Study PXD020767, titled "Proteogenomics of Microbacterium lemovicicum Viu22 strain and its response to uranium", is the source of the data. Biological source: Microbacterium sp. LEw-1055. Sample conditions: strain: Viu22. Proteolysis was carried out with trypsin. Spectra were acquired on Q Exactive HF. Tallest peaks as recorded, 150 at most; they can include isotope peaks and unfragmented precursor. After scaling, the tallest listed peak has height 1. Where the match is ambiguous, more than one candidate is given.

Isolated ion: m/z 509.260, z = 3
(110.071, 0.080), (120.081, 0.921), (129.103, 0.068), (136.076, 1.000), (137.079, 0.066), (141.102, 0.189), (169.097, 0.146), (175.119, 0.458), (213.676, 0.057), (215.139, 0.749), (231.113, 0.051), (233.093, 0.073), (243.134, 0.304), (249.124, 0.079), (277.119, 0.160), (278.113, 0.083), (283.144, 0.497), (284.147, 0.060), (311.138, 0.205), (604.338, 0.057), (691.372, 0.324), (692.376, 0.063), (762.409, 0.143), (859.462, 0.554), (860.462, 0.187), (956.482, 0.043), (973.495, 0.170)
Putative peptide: LEFYNPASSVKDR
Conf.: confident, 99%
Intensity explained: 93%
Backbone bonds with an ion: 6 of 12
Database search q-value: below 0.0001
Order taken from the database: L1-E2, F3-N5, S9-D12
Explained peaks:
* 120.081 = imm. F
* 136.076 = imm. Y
* 137.079 = imm. Y+i
* 141.102 = internal-PA-CO
* 169.097 = internal-PA
* 175.119 = y1
* 215.139 = a2
* 243.134 = b2
* 249.124 = internal-EF-CO
* 277.119 = internal-EF
* 278.113 = internal-YN
* 283.144 = internal-FY-CO
* 284.147 = internal-FY-CO+i
* 311.138 = internal-FY
* 604.338 = y5
* 691.372 = y6
* 692.376 = y6+i
* 762.409 = y7
* 859.462 = y8
* 860.462 = y8+i
* 956.482 = y9-NH3